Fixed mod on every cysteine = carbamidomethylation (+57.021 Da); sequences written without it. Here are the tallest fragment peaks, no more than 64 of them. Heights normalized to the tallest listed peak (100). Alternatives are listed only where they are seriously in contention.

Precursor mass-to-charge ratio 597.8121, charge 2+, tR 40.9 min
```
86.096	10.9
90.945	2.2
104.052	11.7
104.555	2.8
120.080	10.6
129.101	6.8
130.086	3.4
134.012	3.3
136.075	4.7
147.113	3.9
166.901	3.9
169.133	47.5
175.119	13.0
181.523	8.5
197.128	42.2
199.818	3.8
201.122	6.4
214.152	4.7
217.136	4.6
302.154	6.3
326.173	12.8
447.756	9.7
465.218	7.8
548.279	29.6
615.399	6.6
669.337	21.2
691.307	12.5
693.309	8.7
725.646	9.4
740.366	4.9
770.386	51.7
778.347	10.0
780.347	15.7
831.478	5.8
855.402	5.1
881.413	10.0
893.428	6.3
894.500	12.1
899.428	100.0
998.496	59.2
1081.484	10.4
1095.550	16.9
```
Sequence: VPVETAPYYR (99%)
Formula: C56H83N13O16 | Calculated mass: 1193.6081 Da | Precursor mass error: +1.3 ppm | Intensity explained: 65% | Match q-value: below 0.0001
Assignments: {"175.119": "y1", "669.337": "y5", "770.386": "y6", "899.428": "y7", "998.496": "y8", "1095.550": "y9", "548.279": "y9 2+", "197.128": "b2", "881.413": "y7-H2O", "169.133": "a2", "326.173": "internal PVE", "136.075": "imm(Y)"}

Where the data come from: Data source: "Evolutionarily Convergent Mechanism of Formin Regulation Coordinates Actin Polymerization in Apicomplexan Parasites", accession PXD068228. The sample originates from Toxoplasma gondii ME49. Sample conditions: strain: ME49; extract: in-gel tryptic digest. The proteins were cleaved with trypsin. MS/MS acquired on Orbitrap Eclipse.